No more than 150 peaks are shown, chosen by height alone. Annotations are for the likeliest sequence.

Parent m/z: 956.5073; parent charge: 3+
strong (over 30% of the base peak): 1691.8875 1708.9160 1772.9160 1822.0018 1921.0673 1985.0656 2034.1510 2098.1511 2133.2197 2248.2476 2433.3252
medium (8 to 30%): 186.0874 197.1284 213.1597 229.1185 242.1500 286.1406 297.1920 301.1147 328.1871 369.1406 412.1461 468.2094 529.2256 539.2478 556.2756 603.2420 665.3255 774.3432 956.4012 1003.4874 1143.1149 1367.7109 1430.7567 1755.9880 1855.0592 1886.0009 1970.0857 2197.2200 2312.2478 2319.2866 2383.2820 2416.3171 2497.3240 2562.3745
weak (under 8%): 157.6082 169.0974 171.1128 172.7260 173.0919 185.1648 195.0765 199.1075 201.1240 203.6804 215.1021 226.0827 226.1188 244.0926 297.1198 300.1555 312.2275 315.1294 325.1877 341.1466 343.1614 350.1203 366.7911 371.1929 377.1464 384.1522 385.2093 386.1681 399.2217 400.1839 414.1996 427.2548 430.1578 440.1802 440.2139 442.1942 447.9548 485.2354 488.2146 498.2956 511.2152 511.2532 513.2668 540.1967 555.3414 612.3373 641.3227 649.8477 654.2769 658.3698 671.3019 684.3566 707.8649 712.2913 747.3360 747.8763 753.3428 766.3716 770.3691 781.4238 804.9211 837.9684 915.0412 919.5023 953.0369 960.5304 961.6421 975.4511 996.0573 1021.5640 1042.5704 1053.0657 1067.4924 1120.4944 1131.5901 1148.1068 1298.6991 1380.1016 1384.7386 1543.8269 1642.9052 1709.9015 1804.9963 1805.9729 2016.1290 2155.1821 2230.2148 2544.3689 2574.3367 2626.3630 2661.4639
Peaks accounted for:
665.33  y5
766.37  y6 +T
1067.49  y9 +PGM[Oxidation]
1772.92  y16
1886.00  y17 +I
1985.07  y18 +V
2098.15  y19 +I
2197.22  y20 +V
2312.25  y21 +D
2383.28  y22 +A
2497.32  y23 +N
2626.36  y24 +E
242.15  b3 +AAV
371.19  b4 +E
485.24  b5 +N
556.28  b6 +A
671.30  b7 +D
770.37  b8 +V
1003.49  y9-CH4SO
1384.74  y12-CH4SO
1708.92  y16-CH4SO
1822.00  y17-CH4SO
1921.07  y18-CH4SO
2034.15  y19-CH4SO
2133.22  y20-CH4SO
2248.25  y21-CH4SO
1148.11  y21-NH3^2+
2319.29  y22-CH4SO
2433.33  y23-CH4SO
2562.37  y24-CH4SO
468.21  b5-NH3
539.25  b6-NH3
654.28  b7-NH3
753.34  b8-NH3
1042.57  b21-H2O^2+
226.12  internal-PAG
286.14  internal-ADV
297.12  internal-ENA-H2O
300.16  internal-AVE
301.11  internal-NAD
312.23  internal-VIV
315.13  internal-ENA
325.19  internal-PAGV
328.19  internal-DVI
343.16  internal-VEN
399.22  internal-ADVI
400.18  internal-NADV
414.20  internal-AVEN
427.25  internal-DVIV
430.16  internal-ENAD
Leading candidate: AAVENADVIVIPAGVPRKPGM[Oxidation]TRDDLF, probability 90%
Matched intensity: 63%
Cleavages seen: 12 of 26
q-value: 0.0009
Protein: Malate dehydrogenase, mitochondrial (mdh-2, O02640)
Observed mass: 2866.500 Da

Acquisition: The biological source of the sample is Caenorhabditis elegans. For digestion, chymotrypsin was used.